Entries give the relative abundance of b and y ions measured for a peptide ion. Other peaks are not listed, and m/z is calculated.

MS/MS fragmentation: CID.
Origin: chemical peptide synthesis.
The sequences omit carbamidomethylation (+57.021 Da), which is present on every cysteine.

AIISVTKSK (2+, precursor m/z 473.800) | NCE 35
147.113 / 1 y1
185.128 / 29 b2
234.145 / 6 y2
281.682 / 3 y5^2
298.213 / 9 b3
325.198 / 3 y6^2
357.231 / 1 b7^2
362.240 / 5 y3
381.740 / 100 y7^2
385.245 / 6 b4
400.747 / 1 b8^2
438.282 / 12 y8^2
463.287 / 26 y4
484.313 / 1 b5
562.356 / 25 y5
585.361 / 2 b6
649.388 / 97 y6
713.456 / 1 b7
762.472 / 83 y7
800.488 / 5 b8
875.556 / 1 y8

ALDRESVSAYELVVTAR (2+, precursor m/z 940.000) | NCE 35
300.155 / 1 b3
347.204 / 2 y3
446.272 / 3 y4
456.257 / 5 b4
465.238 / 1 b9^2
511.287 / 1 y9^2
545.341 / 3 y5
546.770 / 3 b10^2
585.299 / 4 b5
604.338 / 1 y11^2
611.291 / 4 b11^2
658.425 / 18 y6
667.833 / 3 b12^2
672.331 / 2 b6
712.375 / 1 y13^2
717.367 / 1 b13^2
766.901 / 1 b14^2
771.400 / 5 b7
787.467 / 5 y7
790.426 / 100 y14^2
817.425 / 1 b15^2
847.939 / 4 y15^2
852.944 / 2 b16^2
858.432 / 4 b8
904.481 / 6 y16^2
929.469 / 5 b9
950.531 / 6 y8
1021.568 / 9 y9
1092.532 / 4 b10
1108.600 / 26 y10
1207.668 / 9 y11
1221.575 / 18 b11
1294.700 / 16 y12
1334.659 / 6 b12
1423.743 / 11 y13
1433.727 / 8 b13
1532.796 / 5 b14
1579.844 / 1 y14
1633.843 / 2 b15
1694.871 / 1 y15
1704.880 / 5 b16
1807.955 / 1 y16

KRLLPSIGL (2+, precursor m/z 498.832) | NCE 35
189.123 / 11 y2
256.189 / 1 b4^2
285.203 / 3 b2
302.207 / 7 y3
304.716 / 1 b5^2
348.232 / 4 b6^2
389.239 / 8 y4
398.287 / 3 b3
404.774 / 100 b7^2
433.285 / 44 b8^2
434.784 / 1 y8^2
486.292 / 39 y5
511.371 / 43 b4
599.376 / 1 y6
608.424 / 4 b5
695.456 / 13 b6
712.460 / 2 y7
808.540 / 25 b7
865.562 / 4 b8
868.561 / 2 y8

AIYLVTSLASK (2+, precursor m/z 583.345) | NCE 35
185.128 / 11 b2
234.145 / 18 y2
253.153 / 1 y5^2
305.182 / 23 y3
348.192 / 41 b3
353.211 / 1 y7^2
418.266 / 23 y4
461.276 / 51 b4
491.284 / 70 y9^2
505.298 / 50 y5
547.826 / 3 y10^2
560.344 / 74 b5
606.346 / 100 y6
661.392 / 33 b6
705.414 / 96 y7
748.424 / 9 b7
818.498 / 39 y8
861.508 / 9 b8
932.545 / 27 b9
981.562 / 92 y9
1019.577 / 7 b10

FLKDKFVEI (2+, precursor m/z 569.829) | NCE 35
261.145 / 19 y2
261.160 / 19 b2
316.692 / 1 b5^2
318.192 / 1 y5^2
360.213 / 5 y3
389.255 / 3 b3
390.226 / 2 b6^2
439.753 / 60 y7^2
439.760 / 60 b7^2
496.295 / 20 y8^2
504.282 / 93 b4
507.281 / 4 y4
632.377 / 9 b5
635.376 / 10 y5
750.403 / 32 y6
779.445 / 10 b6
878.498 / 100 y7
878.513 / 100 b7
991.582 / 3 y8
1007.556 / 10 b8

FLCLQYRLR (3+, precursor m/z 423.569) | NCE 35
175.119 / 1 y1
222.656 / 1 y3^2
261.160 / 10 b2
288.203 / 1 y2
304.187 / 1 y4^2
368.217 / 2 y5^2
444.304 / 1 y3
504.774 / 100 y7^2
534.274 / 1 b4
561.316 / 11 y8^2
607.367 / 1 y4
662.333 / 1 b5
735.426 / 1 y5
981.497 / 1 b7

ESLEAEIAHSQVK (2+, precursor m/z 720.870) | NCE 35
217.082 / 1 b2
246.181 / 4 y2
330.166 / 7 b3
374.240 / 5 y3
456.251 / 3 y8^2
459.209 / 5 b4
461.272 / 57 y4
491.769 / 16 y9^2
530.246 / 9 b5
534.254 / 2 b10^2
556.291 / 14 y10^2
598.283 / 67 b11^2
598.331 / 67 y5
612.833 / 46 y11^2
647.817 / 7 b12^2
656.349 / 25 y12^2
659.288 / 17 b6
669.368 / 100 y6
772.372 / 6 b7
782.452 / 69 y7
843.409 / 12 b8
911.495 / 62 y8
980.468 / 34 b9
982.532 / 78 y9
1067.500 / 8 b10
1111.574 / 29 y10
1195.559 / 12 b11
1224.658 / 2 y11
1294.627 / 27 b12
1311.690 / 1 y12

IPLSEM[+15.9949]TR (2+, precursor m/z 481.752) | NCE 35
175.119 / 35 y1
211.144 / 55 b2
276.167 / 4 y2
276.626 / 4 y4^2
320.142 / 2 y5^2
324.228 / 16 b3
376.684 / 11 y6^2
411.260 / 26 b4
423.202 / 18 y3
540.303 / 39 b5
552.245 / 21 y4
639.277 / 62 y5
687.338 / 100 b6
752.361 / 47 y6
788.386 / 2 b7
849.413 / 10 y7

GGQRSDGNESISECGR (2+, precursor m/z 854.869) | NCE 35
243.109 / 1 b3
386.670 / 1 b8^2
392.171 / 20 y3
399.210 / 4 b4
451.192 / 1 b9^2
469.206 / 1 y8^2
486.242 / 2 b5
521.214 / 2 y4
601.269 / 100 b6
608.246 / 18 y5
612.251 / 1 y11^2
655.768 / 1 y12^2
658.290 / 2 b7
659.287 / 1 b13^2
721.330 / 7 y6
733.818 / 5 y13^2
739.302 / 1 b14^2
772.333 / 6 b8
797.847 / 4 y14^2
808.362 / 39 y7
826.358 / 5 y15^2
901.376 / 22 b9
937.404 / 4 y8
988.408 / 6 b10
1051.447 / 4 y9
1101.492 / 12 b11
1108.469 / 96 y10
1188.524 / 5 b12
1223.496 / 6 y11
1310.528 / 12 y12
1317.567 / 22 b13
1477.597 / 1 b14
1534.619 / 5 b15

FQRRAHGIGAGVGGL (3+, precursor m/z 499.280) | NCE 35
189.123 / 4 y2
246.145 / 6 y3
276.134 / 1 b2
330.190 / 1 b5^2
345.213 / 1 y4
398.720 / 1 b6^2
402.235 / 1 y5
419.233 / 1 y10^2
427.231 / 1 b7^2
432.235 / 1 b3
454.751 / 1 y11^2
473.272 / 1 y6
483.773 / 5 b8^2
512.283 / 1 b9^2
530.293 / 1 y7
547.802 / 5 b10^2
576.313 / 7 b11^2
588.336 / 1 b4
625.847 / 46 b12^2
654.358 / 25 b13^2
659.374 / 1 b5
674.881 / 1 y14^2
682.868 / 100 b14^2
700.399 / 1 y9
796.432 / 1 b6
837.458 / 1 y10

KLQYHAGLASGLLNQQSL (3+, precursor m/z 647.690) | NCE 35
219.134 / 6 y2
242.186 / 1 b2
267.158 / 1 b4^2
335.687 / 1 b5^2
347.193 / 3 y3
370.245 / 1 b3
371.206 / 2 b6^2
399.716 / 1 b7^2
456.259 / 6 b8^2
475.251 / 2 y4
491.777 / 16 b9^2
535.293 / 7 b10^2
563.804 / 5 b11^2
589.294 / 13 y5
620.346 / 23 b12^2
670.367 / 1 b5
676.888 / 28 b13^2
702.378 / 5 y6
704.881 / 1 y14^2
733.909 / 21 b14^2
741.404 / 2 b6
786.412 / 1 y15^2
797.939 / 34 b15^2
798.426 / 34 b7
815.462 / 1 y7
850.442 / 1 y16^2
861.968 / 100 b16^2
872.484 / 2 y8
905.484 / 35 b17^2
911.510 / 1 b8
959.516 / 3 y9
982.547 / 1 b9
1030.553 / 1 y10
1069.579 / 1 b10
1126.600 / 1 b11
1143.637 / 1 y11
1200.658 / 1 y12
1239.684 / 1 b12
1271.695 / 1 y13
1352.769 / 1 b13
1594.870 / 1 b15

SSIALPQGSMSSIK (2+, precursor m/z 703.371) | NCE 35
260.197 / 12 y2
288.155 / 1 b3
347.229 / 1 y3
355.181 / 1 y7^2
359.193 / 24 b4
419.210 / 1 y8^2
434.261 / 1 y4
467.737 / 1 y9^2
472.277 / 1 b5
524.279 / 1 y10^2
565.301 / 1 y5
569.329 / 1 b6
616.339 / 1 y12^2
652.333 / 1 y6
659.855 / 1 y13^2
709.355 / 1 y7
754.409 / 1 b8
837.413 / 1 y8
841.441 / 1 b9
934.466 / 1 y9
972.482 / 1 b10
1047.550 / 100 y10
1059.514 / 1 b11
1118.587 / 3 y11
1146.546 / 47 b12
1231.672 / 3 y12
1259.630 / 33 b13
1318.703 / 1 y13

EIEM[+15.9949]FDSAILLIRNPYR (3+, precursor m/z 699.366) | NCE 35
243.134 / 2 b2
275.143 / 1 y4^2
338.182 / 1 y2
353.193 / 4 y5^2
372.177 / 1 b3
409.735 / 7 y6^2
435.235 / 1 y3
466.277 / 8 y7^2
519.212 / 1 b4
522.819 / 9 y8^2
549.278 / 2 y4
579.361 / 7 y9^2
614.880 / 7 y10^2
658.396 / 18 y11^2
666.280 / 8 b5
715.909 / 100 y12^2
774.411 / 1 b13^2
818.463 / 1 y6
831.432 / 2 b14^2
862.961 / 64 y14^2
868.339 / 1 b7
879.958 / 1 b15^2
927.483 / 56 y15^2
931.547 / 1 y7
961.490 / 1 b16^2
1044.631 / 1 y8
1052.460 / 1 b9
1157.715 / 1 y9
1165.545 / 1 b10
1278.629 / 1 b11
1315.784 / 1 y11
1391.713 / 1 b12